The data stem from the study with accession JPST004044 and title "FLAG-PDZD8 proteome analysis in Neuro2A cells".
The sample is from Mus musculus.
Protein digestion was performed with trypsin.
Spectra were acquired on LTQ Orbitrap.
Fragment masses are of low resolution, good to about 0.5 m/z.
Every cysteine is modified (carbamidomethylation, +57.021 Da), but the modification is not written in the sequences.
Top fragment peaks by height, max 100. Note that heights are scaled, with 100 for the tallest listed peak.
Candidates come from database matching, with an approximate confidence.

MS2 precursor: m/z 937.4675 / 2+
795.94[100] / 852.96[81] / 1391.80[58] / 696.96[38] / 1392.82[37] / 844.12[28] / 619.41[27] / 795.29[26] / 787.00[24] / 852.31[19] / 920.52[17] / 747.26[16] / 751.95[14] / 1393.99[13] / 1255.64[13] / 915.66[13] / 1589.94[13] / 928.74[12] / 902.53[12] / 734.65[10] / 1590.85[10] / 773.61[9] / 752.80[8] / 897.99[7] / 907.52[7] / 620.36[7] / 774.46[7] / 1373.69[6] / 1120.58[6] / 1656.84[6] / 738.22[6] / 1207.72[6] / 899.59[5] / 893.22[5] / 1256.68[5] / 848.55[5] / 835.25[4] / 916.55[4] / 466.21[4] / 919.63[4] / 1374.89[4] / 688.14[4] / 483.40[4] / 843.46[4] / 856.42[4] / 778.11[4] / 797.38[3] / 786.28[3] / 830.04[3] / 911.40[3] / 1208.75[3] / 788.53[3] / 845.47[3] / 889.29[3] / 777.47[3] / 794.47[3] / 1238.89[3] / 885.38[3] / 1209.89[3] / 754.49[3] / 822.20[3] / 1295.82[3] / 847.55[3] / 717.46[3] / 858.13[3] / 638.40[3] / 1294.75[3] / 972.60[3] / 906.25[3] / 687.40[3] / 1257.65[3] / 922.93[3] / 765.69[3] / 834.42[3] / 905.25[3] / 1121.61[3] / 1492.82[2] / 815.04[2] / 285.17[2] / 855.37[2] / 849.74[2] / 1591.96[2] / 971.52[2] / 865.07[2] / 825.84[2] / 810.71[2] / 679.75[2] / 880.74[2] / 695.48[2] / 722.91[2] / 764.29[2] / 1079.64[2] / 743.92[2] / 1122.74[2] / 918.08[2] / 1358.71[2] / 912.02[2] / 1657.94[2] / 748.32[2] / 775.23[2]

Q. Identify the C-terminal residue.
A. Lysine [K].

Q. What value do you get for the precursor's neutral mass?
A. (m/z − 1.00728) × 2 = 1872.920 Da.

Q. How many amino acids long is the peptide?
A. 18 residues in total.

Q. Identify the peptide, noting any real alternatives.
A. AVNPTPSSWSLDSGKEAK
How sure: 99%

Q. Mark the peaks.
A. y13+ at 1391.80 | y13+ M+1 at 1392.82 | y6+ at 619.41 | y15++ at 795.29 | y14++ at 747.26 | b12+ at 1255.64 | y15+ at 1589.94 | precursor-H2O++ at 928.74 | y7+ at 734.65 | y15+ M+1 at 1590.85 | y6+ M+1 at 620.36 | y13-H2O+ at 1373.69 | y10+ at 1120.58 | b16+ at 1656.84 | y11+ at 1207.72 | b12+ M+1 at 1256.68 | b5-NH3+ at 466.21 | b5+ at 483.40 | y11+ M+1 at 1208.75 | b8+ at 754.49 | y8+ at 847.55 | y7-NH3+ at 717.46 | y12+ at 1294.75 | y10+ M+1 at 1121.61 | y14+ at 1492.82 | b3+ at 285.17 | b16+ M+1 at 1657.94